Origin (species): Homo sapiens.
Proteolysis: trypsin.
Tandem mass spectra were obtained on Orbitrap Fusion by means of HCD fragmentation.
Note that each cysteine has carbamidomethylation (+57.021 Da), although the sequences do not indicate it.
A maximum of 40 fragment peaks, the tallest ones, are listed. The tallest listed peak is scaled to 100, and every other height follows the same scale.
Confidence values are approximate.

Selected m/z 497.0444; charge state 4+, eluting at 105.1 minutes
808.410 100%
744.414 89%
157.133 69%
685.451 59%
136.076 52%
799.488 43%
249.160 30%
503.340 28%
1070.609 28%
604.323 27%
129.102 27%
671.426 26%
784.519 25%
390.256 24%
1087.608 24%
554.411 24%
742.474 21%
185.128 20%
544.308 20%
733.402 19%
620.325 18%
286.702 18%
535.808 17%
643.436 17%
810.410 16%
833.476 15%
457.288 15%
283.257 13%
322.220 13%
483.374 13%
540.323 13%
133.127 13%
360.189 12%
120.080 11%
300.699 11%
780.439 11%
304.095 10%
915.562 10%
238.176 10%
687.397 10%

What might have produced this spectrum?
LNR(+6)LPAAGVGDMVMATVK(+4)K(+4)
Posterior probability: 99%

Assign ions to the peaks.
685.451 y(6) | 799.488 b(8) | 503.340 b(4) | 1070.609 b(11) | 671.426 b(6) | 784.519 y(7) | 390.256 b(3) | 1087.608 y(10) | 554.411 y(5) | 742.474 b(7) | 544.308 y(10)^2 | 733.402 y(15)-NH3^2 | 535.808 b(11)^2 | 643.436 a(6) | 283.257 y(2) | 483.374 y(4) | 133.127 y(1)-H2O | 300.699 b(5)^2 | 304.095 internal GDM | 915.562 y(8)

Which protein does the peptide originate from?
Large ribosomal subunit protein uL14 (RPL23, P62829), residues 49 to 67.

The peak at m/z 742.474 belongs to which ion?
m/z 742.474 is assigned as b(7), that is, the first 7 residues (LNRLPAA), charge 1+.

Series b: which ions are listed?
b3, b4, b5, b6, b7, b8 and b11.

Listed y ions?
y2, y4, y5, y6, y7, y8 and y10.